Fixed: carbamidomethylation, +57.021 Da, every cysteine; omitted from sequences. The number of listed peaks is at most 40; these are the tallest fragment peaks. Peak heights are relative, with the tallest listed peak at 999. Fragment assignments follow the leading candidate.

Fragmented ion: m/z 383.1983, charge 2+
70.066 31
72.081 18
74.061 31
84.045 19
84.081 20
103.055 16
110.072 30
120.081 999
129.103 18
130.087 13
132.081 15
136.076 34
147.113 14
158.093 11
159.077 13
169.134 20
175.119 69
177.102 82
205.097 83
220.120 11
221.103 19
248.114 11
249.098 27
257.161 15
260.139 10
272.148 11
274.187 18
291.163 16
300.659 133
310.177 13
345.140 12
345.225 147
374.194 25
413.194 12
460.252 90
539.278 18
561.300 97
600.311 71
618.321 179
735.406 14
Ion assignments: {"y1": 175.119, "y2": 274.187, "y3": 345.225, "y4": 460.252, "y5": 561.300, "y6": 618.321, "b2": 205.097, "y1-NH3": 158.093, "y2-NH3": 257.161, "y5-H2O++": 272.148, "y6-H2O": 600.311, "y6-H2O++": 300.659, "a2": 177.102, "parent-H2O++": 374.194, "int GT": 159.077, "int GTDA": 345.140, "immonium V": 72.081, "immonium T": 74.061, "immonium F": 120.081}
Top candidate: FGTDAVR (firm, 99%)
Formula: C33H52N10O11
Theoretical neutral mass: 764.3817 Da
Precursor mass error: +0.4 ppm
Matched intensity: 85%
Backbone bonds with an ion: 6 of 6
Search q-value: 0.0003
Protein match: Uncharacterized protein (PBR_0730, D8DT51)
Location: 147-153

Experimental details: The sample analysed here came from Segatella baroniae B14. Sample details: strain: B14; material: cells; medium: M2-B. Digestion enzyme: trypsin. Measured on Q Exactive HF (HCD).